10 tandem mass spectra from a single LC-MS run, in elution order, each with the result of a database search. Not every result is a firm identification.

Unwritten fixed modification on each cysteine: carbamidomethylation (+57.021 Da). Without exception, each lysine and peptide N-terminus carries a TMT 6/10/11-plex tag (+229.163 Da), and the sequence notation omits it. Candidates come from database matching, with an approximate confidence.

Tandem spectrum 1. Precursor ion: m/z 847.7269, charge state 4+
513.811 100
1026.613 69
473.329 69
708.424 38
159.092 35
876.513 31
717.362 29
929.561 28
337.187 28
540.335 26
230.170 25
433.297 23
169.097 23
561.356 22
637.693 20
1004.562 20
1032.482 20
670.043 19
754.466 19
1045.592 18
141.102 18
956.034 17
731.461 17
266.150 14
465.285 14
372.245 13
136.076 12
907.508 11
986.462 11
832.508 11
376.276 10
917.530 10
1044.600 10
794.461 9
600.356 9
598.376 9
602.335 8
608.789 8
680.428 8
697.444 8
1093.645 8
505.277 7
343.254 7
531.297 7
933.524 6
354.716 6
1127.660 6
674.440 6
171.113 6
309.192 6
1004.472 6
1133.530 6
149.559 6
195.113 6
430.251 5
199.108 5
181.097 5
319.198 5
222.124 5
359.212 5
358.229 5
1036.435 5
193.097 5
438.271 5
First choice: AAPAPAPAPAPAPAPPPEPAKEPTFDPK
Probability correct: 90%
Calculated monoisotopic mass: 3386.8847 Da | Precursor neutral mass: 3386.878 Da
Assignments:
m/z 473.329: y2
m/z 708.424: b6
m/z 876.513: b8
m/z 337.187: internal-APAP
m/z 540.335: b4
m/z 230.170: intact tag
m/z 637.693: y13³⁺
m/z 1004.562: y14²⁺
m/z 670.043: y14³⁺
m/z 956.034: y13²⁺
m/z 266.150: internal-PAP
m/z 372.245: b2
m/z 907.508: y12²⁺
m/z 376.276: y1
m/z 1044.600: b10
m/z 794.461: y10²⁺
m/z 680.428: a6
m/z 505.277: internal-PAPAPA
m/z 933.524: y6
m/z 359.212: y4-H2O²⁺

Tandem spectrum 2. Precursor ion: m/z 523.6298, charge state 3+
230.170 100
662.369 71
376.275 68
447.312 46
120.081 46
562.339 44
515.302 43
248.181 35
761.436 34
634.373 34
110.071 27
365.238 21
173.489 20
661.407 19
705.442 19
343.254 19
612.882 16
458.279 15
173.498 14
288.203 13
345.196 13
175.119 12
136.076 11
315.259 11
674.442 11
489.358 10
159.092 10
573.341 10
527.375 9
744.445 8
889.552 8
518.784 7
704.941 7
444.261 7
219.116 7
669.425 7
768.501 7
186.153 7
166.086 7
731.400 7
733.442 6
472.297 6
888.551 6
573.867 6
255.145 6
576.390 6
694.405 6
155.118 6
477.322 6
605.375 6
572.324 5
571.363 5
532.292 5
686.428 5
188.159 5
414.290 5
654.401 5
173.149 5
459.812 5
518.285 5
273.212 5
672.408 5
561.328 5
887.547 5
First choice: DIGFVM(+15.99)VDAK
Probability correct: 99%
Calculated monoisotopic mass: 1567.8686 Da | Precursor neutral mass: 1567.868 Da
Assignments:
m/z 230.170: intact tag
m/z 662.369: b4
m/z 376.275: y1
m/z 447.312: y2
m/z 120.081: immonium F
m/z 562.339: y3
m/z 515.302: b3
m/z 761.436: b5
m/z 634.373: a4
m/z 661.407: y4
m/z 458.279: b2
m/z 345.196: b1
m/z 744.445: y5-CH4SO
m/z 518.784: y7-H2O²⁺
m/z 733.442: a5

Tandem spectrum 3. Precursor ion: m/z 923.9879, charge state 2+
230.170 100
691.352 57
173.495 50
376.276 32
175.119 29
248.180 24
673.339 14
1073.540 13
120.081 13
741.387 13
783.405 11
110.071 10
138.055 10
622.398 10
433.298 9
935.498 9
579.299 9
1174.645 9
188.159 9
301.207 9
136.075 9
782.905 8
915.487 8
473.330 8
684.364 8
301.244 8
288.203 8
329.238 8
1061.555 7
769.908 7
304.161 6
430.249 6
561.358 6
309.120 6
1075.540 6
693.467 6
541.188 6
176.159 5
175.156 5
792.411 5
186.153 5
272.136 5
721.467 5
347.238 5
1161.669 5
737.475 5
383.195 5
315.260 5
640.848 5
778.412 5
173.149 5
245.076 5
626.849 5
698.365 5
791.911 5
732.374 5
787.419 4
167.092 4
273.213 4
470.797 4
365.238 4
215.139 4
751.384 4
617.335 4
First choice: AEQDITTLEQSINR
Probability correct: 90%
Calculated monoisotopic mass: 1845.9635 Da | Precursor neutral mass: 1845.961 Da
Assignments:
m/z 230.170: intact tag
m/z 175.119: y1
m/z 673.339: b4
m/z 1174.645: y10
m/z 301.207: b1
m/z 1061.555: y9
m/z 430.249: b2
m/z 272.136: y2-NH3
m/z 273.213: a1
m/z 617.335: y5

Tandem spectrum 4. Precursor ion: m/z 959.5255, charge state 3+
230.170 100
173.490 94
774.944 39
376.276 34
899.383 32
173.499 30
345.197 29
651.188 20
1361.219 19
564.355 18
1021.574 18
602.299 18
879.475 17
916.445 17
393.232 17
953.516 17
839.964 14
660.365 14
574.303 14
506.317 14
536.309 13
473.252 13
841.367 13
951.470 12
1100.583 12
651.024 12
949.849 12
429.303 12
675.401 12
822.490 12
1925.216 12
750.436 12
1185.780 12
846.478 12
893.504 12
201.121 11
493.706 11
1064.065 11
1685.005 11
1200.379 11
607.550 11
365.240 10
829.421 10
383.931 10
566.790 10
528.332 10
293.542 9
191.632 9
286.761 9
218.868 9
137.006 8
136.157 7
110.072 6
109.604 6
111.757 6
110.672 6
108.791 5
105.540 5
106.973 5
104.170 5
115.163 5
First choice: DAGEGGLSLAVEGPSKAEITCK
Probability correct: 99%
Calculated monoisotopic mass: 2875.5570 Da | Precursor neutral mass: 2875.555 Da
Assignments:
m/z 230.170: intact tag
m/z 774.944: y10²⁺
m/z 376.276: y1
m/z 345.197: b1
m/z 602.299: b4
m/z 879.475: y5
m/z 916.445: b8
m/z 953.516: p-H2O³⁺
m/z 574.303: a4
m/z 536.309: y2
m/z 473.252: b3
m/z 1100.583: b10
m/z 750.436: y4
m/z 1064.065: b18²⁺
m/z 829.421: b7

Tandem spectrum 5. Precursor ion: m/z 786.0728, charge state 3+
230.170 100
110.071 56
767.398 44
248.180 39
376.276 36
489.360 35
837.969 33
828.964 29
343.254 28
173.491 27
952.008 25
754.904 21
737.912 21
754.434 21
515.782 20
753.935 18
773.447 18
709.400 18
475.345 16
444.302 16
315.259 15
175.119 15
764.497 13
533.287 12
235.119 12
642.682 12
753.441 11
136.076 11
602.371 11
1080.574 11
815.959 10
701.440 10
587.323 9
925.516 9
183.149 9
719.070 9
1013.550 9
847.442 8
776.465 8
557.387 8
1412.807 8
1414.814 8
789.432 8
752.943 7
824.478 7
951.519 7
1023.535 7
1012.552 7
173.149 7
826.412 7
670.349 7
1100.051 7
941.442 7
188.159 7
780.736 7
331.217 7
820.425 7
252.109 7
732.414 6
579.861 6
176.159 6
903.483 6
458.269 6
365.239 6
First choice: LGLMRDDTIYEDDDVK
Probability correct: 90%
Calculated monoisotopic mass: 2355.2034 Da | Precursor neutral mass: 2355.197 Da
Assignments:
m/z 230.170: intact tag
m/z 376.276: y1
m/z 343.254: b1
m/z 515.782: b7²⁺
m/z 475.345: y2
m/z 315.259: a1
m/z 136.076: immonium Y
m/z 1013.550: b7-H2O M+1
m/z 1012.552: b7-H2O
m/z 826.412: b12²⁺
m/z 941.442: b14²⁺
m/z 820.425: y5
m/z 458.269: b6²⁺
Likely interfering peptide: LTISGTYDLK [z=2] - b2 444.302, y2 489.360, b3 557.387, b5 701.440, y6 925.516, b8 1080.574

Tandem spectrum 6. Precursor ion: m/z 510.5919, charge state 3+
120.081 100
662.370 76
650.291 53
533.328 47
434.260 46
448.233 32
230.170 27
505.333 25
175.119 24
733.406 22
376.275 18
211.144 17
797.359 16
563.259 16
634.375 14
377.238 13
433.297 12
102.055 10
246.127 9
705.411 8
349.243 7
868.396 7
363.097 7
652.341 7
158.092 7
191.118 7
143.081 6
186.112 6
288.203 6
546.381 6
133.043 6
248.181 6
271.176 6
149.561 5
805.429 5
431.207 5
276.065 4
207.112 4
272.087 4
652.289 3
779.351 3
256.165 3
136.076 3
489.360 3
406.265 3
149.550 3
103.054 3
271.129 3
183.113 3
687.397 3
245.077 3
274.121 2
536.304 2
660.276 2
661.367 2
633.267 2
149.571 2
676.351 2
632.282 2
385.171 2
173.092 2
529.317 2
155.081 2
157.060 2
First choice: FGVEAFSDCLR
Probability correct: 99%
Calculated monoisotopic mass: 1528.7547 Da | Precursor neutral mass: 1528.754 Da
Assignments:
m/z 120.081: immonium F
m/z 662.370: b4
m/z 650.291: y5
m/z 533.328: b3
m/z 434.260: b2
m/z 448.233: y3
m/z 230.170: intact tag
m/z 505.333: a3
m/z 175.119: y1
m/z 733.406: b5
m/z 797.359: y6
m/z 563.259: y4
m/z 634.375: a4
m/z 377.238: b1
m/z 102.055: immonium E
m/z 246.127: internal-CL-CO
m/z 705.411: a5
m/z 349.243: a1
m/z 868.396: y7
m/z 363.097: internal-SDC
m/z 158.092: y1-NH3
m/z 288.203: y2
m/z 133.043: immonium C(cam)
m/z 271.176: y2-NH3
m/z 431.207: y3-NH3
m/z 276.065: internal-DC
m/z 779.351: y6-H2O
m/z 406.265: a2
m/z 274.121: internal-CL
m/z 633.267: y5-NH3
m/z 632.282: y5-H2O

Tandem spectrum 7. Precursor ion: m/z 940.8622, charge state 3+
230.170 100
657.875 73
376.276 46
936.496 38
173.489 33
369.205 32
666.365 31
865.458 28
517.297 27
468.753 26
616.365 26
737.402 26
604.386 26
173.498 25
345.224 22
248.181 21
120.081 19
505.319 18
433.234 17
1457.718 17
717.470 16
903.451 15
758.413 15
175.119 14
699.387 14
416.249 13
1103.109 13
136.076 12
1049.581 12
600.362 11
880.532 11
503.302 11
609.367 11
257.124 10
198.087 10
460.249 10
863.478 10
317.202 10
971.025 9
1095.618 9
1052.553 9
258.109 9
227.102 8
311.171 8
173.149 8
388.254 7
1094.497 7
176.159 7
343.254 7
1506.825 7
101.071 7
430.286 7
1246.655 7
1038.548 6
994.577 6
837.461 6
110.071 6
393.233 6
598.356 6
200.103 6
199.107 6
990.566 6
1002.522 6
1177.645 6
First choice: WTVPEKDGGSPITNYIVEK
Probability correct: 99%
Calculated monoisotopic mass: 2819.5678 Da | Precursor neutral mass: 2819.565 Da
Assignments:
m/z 230.170: intact tag
m/z 657.875: b7²⁺
m/z 376.276: y1
m/z 517.297: b2
m/z 616.365: b3
m/z 604.386: y3
m/z 505.319: y2
m/z 717.470: y4
m/z 758.413: b10²⁺
m/z 699.387: internal-PEKD
m/z 416.249: b1
m/z 1103.109: y16²⁺
m/z 136.076: immonium Y
m/z 600.362: b6²⁺
m/z 880.532: y5
m/z 863.478: b12²⁺
m/z 971.025: b14²⁺
m/z 1095.618: y7
m/z 1052.553: b15²⁺
m/z 388.254: a1
m/z 1506.825: y12
m/z 994.577: y6
m/z 598.356: b3-H2O

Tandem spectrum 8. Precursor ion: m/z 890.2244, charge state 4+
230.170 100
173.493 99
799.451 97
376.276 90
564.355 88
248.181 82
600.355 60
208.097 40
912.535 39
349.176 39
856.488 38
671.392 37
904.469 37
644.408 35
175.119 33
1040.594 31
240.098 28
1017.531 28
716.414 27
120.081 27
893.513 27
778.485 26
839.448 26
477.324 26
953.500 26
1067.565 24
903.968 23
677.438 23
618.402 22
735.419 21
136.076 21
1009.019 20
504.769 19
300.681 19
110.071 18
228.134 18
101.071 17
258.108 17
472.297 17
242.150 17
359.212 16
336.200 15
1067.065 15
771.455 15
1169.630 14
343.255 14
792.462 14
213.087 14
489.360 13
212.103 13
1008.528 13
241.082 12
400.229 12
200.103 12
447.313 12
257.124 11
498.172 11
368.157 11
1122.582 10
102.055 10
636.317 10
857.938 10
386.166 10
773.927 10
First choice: ELQAQLQEQQVQVEMDMSKPDLTAALR
Probability correct: 99%
Calculated monoisotopic mass: 3556.8635 Da | Precursor neutral mass: 3556.868 Da
Assignments:
m/z 230.170: intact tag
m/z 799.451: b5
m/z 600.355: b3
m/z 912.535: b6
m/z 856.488: y8
m/z 671.392: b4
m/z 904.469: y14²⁺ M+1
m/z 644.408: y6
m/z 175.119: y1
m/z 1040.594: b7
m/z 1017.531: y16²⁺
m/z 716.414: y11²⁺
m/z 839.448: y13²⁺
m/z 953.500: y15²⁺
m/z 1067.565: y17²⁺ M+1
m/z 903.968: y14²⁺
m/z 1009.019: y16-NH3²⁺
m/z 101.071: immonium Q
m/z 472.297: b2
m/z 359.212: b1
m/z 1067.065: y17²⁺
m/z 771.455: a5
m/z 1169.630: b8
m/z 1008.528: y16-H2O²⁺
m/z 368.157: internal-QEQ-H2O
m/z 1122.582: y18-NH3²⁺
m/z 102.055: immonium E
m/z 386.166: internal-QEQ
m/z 773.927: y12²⁺

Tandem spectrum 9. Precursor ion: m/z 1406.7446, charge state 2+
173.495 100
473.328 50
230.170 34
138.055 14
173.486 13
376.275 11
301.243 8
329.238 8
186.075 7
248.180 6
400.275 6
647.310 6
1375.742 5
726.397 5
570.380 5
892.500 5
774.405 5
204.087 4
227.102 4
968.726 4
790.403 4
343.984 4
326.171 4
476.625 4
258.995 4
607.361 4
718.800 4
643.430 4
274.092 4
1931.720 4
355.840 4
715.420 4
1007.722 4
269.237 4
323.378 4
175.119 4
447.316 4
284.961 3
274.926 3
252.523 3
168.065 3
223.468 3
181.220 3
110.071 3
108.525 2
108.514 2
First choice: VAMQDATAQM(+15.99)AMLQFISSGLPK
Probability correct: 40%
Alternative assignments: VAMQDATAQMAM(+15.99)LQFISSGLPK (35%); VAM(+15.99)QDATAQMAMLQFISSGLPK (15%)
The fragments leave the site open.
Precursor neutral mass: 2811.475 Da
Assignments under the best match:
m/z 473.328: y2
m/z 230.170: intact tag
m/z 376.275: y1
m/z 301.243: a1
m/z 329.238: b1
m/z 400.275: b2
m/z 774.405: b5
m/z 643.430: y4

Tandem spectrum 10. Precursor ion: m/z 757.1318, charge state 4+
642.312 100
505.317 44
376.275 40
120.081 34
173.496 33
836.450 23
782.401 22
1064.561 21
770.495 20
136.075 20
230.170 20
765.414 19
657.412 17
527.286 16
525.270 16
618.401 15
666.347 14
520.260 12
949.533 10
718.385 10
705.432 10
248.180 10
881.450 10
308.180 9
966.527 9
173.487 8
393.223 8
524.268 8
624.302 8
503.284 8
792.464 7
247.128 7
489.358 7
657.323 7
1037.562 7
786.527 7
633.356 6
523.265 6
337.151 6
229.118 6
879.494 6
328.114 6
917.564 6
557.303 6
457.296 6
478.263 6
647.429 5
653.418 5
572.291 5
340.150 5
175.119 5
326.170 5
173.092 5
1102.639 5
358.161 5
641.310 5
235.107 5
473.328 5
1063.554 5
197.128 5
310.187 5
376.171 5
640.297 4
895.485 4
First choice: YFAGNLASGGAAGATSLCFVYPLDFAR
Probability correct: 90%
Calculated monoisotopic mass: 3024.5007 Da | Precursor neutral mass: 3024.498 Da
Assignments:
m/z 120.081: immonium F
m/z 782.401: b5
m/z 136.075: immonium Y
m/z 230.170: intact tag
m/z 718.385: y6
m/z 881.450: y7
m/z 966.527: b7
m/z 393.223: y3
m/z 175.119: y1
m/z 895.485: b6
Likely interfering peptide: LCYVALDFEQEM(+15.99)ATAASSSSLEK [z=4] - y1 376.275, b2 503.284, y2 505.317, y3 618.401, b3 666.347, y4 705.432, b4 765.414, y5 792.464, b5 836.450, y6 879.494, b6 949.533, y8 1037.562, b7 1064.561

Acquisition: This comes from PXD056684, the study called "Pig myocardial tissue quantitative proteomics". The sample material stems from Sus scrofa domesticus. Experimental condition: strain: Large White; material: myocardial tissue. Proteolytic enzyme: trypsin. Fragmentation: HCD; instrument: Orbitrap Fusion.